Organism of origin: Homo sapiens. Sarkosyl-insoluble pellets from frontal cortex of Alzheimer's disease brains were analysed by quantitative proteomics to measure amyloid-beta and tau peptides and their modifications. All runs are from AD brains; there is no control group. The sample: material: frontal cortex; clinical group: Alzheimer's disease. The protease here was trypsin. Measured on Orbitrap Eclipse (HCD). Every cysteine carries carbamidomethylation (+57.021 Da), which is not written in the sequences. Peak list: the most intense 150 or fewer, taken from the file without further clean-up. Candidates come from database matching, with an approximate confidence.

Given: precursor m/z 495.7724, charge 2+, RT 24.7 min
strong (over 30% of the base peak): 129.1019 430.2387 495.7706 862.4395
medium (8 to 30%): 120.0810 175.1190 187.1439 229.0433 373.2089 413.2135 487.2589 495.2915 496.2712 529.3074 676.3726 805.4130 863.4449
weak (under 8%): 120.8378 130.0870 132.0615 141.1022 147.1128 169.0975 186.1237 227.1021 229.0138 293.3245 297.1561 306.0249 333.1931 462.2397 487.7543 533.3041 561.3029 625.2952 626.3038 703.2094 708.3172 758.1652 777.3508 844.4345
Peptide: KGEFVPGTR
Probability: 0.99
Mods: none
Elemental formula: C44H71N13O13
Explained intensity: 69%
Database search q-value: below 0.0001
Residues whose order the peaks leave open: G7-T8
Annotated peaks:
immonium F	120.08
b2-NH3	169.10
y1	175.12
b2	186.12
b3-H2O	297.16
y3	333.19
y4-NH3	413.21
y4	430.24
b4	462.24
precursor-NH3++	487.26
precursor++	495.77
precursor++ 13C	496.27
y5	529.31
a5	533.30
b5	561.30
y6	676.37
y7	805.41
y8-H2O	844.43
y8	862.44
y8 13C	863.44